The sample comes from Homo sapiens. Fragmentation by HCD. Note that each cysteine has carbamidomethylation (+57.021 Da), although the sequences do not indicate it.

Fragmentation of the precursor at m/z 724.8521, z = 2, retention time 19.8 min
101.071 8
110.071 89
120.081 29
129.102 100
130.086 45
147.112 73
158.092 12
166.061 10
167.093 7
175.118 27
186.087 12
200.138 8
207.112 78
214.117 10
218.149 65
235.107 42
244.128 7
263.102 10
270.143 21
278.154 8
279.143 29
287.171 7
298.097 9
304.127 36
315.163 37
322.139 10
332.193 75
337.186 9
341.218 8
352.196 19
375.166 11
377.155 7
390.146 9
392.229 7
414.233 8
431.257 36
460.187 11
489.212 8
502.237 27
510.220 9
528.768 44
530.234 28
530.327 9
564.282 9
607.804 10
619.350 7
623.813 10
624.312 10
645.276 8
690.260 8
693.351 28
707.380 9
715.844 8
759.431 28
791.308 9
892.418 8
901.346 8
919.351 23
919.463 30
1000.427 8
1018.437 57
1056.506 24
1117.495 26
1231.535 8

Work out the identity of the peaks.
y1-H2O: 129.102
H immonium: 110.071
a2: 207.112
y3: 332.193
y1: 147.112
y2: 218.149
b9: 1018.437
y1-NH3: 130.086
y9++: 528.768
b2: 235.107
y3-NH3: 315.163
b3-H2O: 304.127
y4: 431.257
y8: 919.463
F immonium: 120.081
b5: 530.234
y7: 759.431
a5: 502.237
b10: 1117.495
y9: 1056.506
NA internal: 186.087
NA-CO internal: 158.092
b4-H2O: 375.166
b8++: 460.187
VN internal: 214.117
b3: 322.139
y11++: 607.804
HC internal: 298.097
b7: 791.308
y5: 530.327
y10++: 564.282
y4-NH3: 414.233
b6: 690.260
b11: 1231.535
Q immonium: 101.071
b8-H2O: 901.346
y2-H2O: 200.138
b9-H2O: 1000.427
p-H2O++: 715.844
CTQV internal: 489.212

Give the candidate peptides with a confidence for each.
{"SFSAHCTQVVNAK": "high"}

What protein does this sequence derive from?
Coiled-coil domain-containing protein 28A (CCDC28A, Q8IWP9), residues 103 to 115.

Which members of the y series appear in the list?
y1, y2, y3, y4, y5, y7, y8, y9, y10 and y11.